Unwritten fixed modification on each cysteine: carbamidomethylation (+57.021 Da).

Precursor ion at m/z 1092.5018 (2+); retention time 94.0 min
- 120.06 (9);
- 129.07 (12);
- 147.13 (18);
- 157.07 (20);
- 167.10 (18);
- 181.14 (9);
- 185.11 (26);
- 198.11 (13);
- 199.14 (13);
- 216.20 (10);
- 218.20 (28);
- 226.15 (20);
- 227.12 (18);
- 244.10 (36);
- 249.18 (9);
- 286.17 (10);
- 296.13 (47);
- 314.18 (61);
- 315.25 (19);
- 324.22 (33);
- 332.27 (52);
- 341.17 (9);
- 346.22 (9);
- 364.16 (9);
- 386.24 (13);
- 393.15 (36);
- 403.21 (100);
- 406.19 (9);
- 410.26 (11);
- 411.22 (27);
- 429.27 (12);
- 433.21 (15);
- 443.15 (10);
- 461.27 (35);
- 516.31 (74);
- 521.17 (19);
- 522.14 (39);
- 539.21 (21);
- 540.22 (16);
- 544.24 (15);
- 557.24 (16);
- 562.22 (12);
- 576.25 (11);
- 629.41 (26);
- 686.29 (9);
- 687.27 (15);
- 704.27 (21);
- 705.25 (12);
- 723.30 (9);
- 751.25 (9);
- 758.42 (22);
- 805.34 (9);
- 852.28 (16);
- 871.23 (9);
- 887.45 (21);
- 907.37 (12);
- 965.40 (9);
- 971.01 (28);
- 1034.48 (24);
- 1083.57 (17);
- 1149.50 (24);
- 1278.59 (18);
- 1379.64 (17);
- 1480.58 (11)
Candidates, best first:
* QDPSEFTTEDFEEIIANAK, 99%
Modifications: none; Error: -0.7 ppm; Explained intensity: 61%; Cleavages seen: 16 of 18; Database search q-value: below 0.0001; From protein: Uncharacterized protein (SPN3US_0135, G5DEM8); Position in protein: 30-48; Taxon: Salmonella phage; Precursor neutral mass: 2182.989 Da; Order not shown by the fragments: Q1-D2, S4-E5
Peak identities:
147.13,y1 +K
218.20,y2 +A
332.27,y3 +N
403.21,y4 +A
516.31,y5 +I
629.41,y6 +I
758.42,y7 +E
887.45,y8 +E
1034.48,y9 +F
1149.50,y10 +D
1278.59,y11 +E
1379.64,y12 +T
1480.58,y13 +T
971.01,y17++
244.10,b2 +QD
341.17,b3 +P
557.24,b5 +SE
704.27,b6 +F
805.34,b7 +T
129.07,y1-H2O
314.18,y3-H2O
386.24,y4-NH3
226.15,b2-H2O
324.22,b3-NH3
411.22,b4-NH3
539.21,b5-H2O
686.29,b6-H2O
687.27,b6-NH3
216.20,a2
1083.57,precursor-H2O++
120.06,imm. F
705.25,b6 13C

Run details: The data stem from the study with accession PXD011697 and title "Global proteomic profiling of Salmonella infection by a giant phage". The material is from Salmonella phage SPN3US. Protease for the digest: trypsin. Instrument of acquisition: Orbitrap Fusion Lumos. The fragment scans are low resolution (about ±0.5 m/z).